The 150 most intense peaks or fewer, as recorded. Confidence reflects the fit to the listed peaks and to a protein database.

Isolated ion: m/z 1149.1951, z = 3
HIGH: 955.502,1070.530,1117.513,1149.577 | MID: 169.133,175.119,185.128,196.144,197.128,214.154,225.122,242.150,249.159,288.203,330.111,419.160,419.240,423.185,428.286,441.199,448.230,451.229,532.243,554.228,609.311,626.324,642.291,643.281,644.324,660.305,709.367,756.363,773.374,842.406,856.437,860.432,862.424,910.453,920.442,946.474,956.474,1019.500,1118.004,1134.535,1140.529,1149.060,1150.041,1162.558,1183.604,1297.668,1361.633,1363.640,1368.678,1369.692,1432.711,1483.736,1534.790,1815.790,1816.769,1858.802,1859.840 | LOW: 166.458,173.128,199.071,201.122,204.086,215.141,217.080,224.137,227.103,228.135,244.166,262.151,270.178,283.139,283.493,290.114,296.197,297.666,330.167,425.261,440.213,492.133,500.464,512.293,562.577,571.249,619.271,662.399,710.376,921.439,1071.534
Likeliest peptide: QIESMAISLYGSEIC[+57.0215]SEDANLDVFM[+15.9949]NSHIR
Confidence: 0.90
PTMs: carbamidomethylation on C15 and oxidation on M25
Molecular formula: C145H229N39O52S3
Calculated mass: 3444.5636 Da
Precursor mass error: -0.0 ppm
Intensity explained: 43%
Backbone bonds with an ion: 12 of 29
Protein: Amine oxidase domain-containing protein (g.28406, A0A1B6GBZ3)
Position in protein: 192-221
Neutral mass: 3444.563 Da
Fragment annotation: y9-NH3 = 1117.513, b9-H2O = 955.502, y9-CH4SO = 1070.530, y7 = 920.442, y7-CH4SO = 856.437, y1 = 175.119, a2 = 214.154, y13-CH4SO = 1483.736, b4-NH3 = 441.199, b6-H2O = 642.291, y8 = 1019.500, y16-CH4SO = 1859.840, y11-CH4SO = 1297.668, ESMA internal = 419.160, b2 = 242.150, y5-NH3 = 609.311, b8-H2O = 842.406, b6 = 660.305, b9-NH3 = 956.474, b7 = 773.374, y12 = 1432.711, b2-NH3 = 225.122, b7-NH3 = 756.363, b6-NH3 = 643.281, y9 = 1134.535, b8 = 860.432, y2 = 288.203, b5-H2O = 571.249, SMA internal = 290.114, y3 = 425.261, y4 = 512.293, b4-H2O = 440.213, IES internal = 330.167, b2-H2O = 224.137, y7 M+1 = 921.439, y9-CH4SO M+1 = 1071.534

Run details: Conditions of this sample: organism: Cuerna striata; material: spermatostyles (pooled from several males); extract: SDS-PAGE gel slice, in-gel tryptic digest; fraction: gel slice 3. Peptides were generated by digestion with trypsin. For these measurements the instrument was Orbitrap Fusion Lumos.